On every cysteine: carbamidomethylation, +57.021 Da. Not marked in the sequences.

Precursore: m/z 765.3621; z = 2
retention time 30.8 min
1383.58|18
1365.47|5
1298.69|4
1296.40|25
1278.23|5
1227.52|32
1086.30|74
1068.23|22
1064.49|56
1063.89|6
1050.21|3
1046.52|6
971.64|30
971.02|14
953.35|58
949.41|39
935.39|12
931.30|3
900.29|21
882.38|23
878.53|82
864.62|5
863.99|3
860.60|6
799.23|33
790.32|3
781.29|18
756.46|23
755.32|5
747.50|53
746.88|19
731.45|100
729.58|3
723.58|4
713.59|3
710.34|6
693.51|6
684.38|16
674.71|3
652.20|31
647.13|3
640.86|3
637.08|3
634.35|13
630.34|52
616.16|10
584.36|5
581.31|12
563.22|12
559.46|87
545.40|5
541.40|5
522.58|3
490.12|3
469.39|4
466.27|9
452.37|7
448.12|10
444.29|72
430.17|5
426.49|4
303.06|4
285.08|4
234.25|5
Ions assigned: 234.25 y2; 444.29 y4; 559.46 y5; 630.34 y6; 731.45 y7; 878.53 y8; 949.41 y9; 1064.49 y10; 1227.52 y11; 1298.69 y12; 693.51 y13^2; 303.06 b4; 466.27 b5; 581.31 b6; 652.20 b7; 799.23 b8; 900.29 b9; 1086.30 b11; 1296.40 b13; 1383.58 b14; 541.40 y5-H2O; 860.60 y8-H2O; 931.30 y9-H2O; 1046.52 y10-H2O; 684.38 y13-H2O^2; 285.08 b4-H2O; 448.12 b5-H2O; 563.22 b6-H2O; 634.35 b7-H2O; 781.29 b8-H2O; 882.38 b9-H2O; 953.35 b10-H2O; 1068.23 b11-H2O; 1365.47 b14-H2O; 756.46 prec-H2O^2
Peptide call: GSSAYDAFTADPISK - 99%
Modifications: none
Molecular formula: C67H100N16O25
Error: +3.3 ppm
Intensity explained: 81%
Precursor neutral mass: 1528.710 Da

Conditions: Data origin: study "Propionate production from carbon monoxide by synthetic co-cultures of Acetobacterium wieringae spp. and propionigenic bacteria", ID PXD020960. The study covers Acetobacterium wieringae and Anaerotignum neopropionicum DSM 3847. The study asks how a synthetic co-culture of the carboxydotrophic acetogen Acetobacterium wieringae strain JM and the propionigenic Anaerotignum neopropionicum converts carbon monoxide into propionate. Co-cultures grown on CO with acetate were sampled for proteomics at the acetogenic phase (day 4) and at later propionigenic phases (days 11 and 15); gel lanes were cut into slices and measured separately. The digesting enzyme was trypsin. Mass spectrometer LTQ Orbitrap, fragmentation CID. Fragment m/z values are accurate only to about 0.5.